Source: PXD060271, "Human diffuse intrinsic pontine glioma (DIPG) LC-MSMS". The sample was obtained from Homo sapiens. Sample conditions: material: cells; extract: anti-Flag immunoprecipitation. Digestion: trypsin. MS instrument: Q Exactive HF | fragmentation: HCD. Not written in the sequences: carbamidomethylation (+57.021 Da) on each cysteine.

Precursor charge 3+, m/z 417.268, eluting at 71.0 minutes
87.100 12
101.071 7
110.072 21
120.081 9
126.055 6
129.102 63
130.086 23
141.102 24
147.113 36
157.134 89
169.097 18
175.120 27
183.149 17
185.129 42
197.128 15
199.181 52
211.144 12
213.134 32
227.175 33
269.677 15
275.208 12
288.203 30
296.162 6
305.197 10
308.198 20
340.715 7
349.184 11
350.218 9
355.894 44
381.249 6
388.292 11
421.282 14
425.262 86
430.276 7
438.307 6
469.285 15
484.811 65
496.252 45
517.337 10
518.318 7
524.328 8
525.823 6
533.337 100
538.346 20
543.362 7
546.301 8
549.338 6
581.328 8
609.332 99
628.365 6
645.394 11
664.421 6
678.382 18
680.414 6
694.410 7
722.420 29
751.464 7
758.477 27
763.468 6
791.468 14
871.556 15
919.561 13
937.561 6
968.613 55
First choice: IAPPLLQELKK (confidence 99%)
Modifications: none
Chemical formula: C59H104N14O15
Monoisotopic mass: 1248.7806 Da
Bond coverage: 9 of 10
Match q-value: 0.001
Protein match: Fatty acid synthase (FASN, P49327)
Termini: one end was not made by the enzyme
Order taken from the database: I1-A2
Explained peaks: 101.07: immonium Q; 129.10: y1-H2O; 130.09: y1-NH3; 147.11: y1; 157.13: a2; 185.13: b2; 275.21: y2; 308.20: int PPL; 355.89: y9^3; 388.29: y3; 421.28: int PPLL; 484.81: y8^2; 517.34: y4; 524.33: y9-H2O^2; 533.34: y9^2; 549.34: int PPLLQ; 581.33: int PLLQE; 628.37: y5-NH3; 645.39: y5; 678.38: int PPLLQE; 694.41: int PLLQEL; 758.48: y6; 871.56: y7; 968.61: y8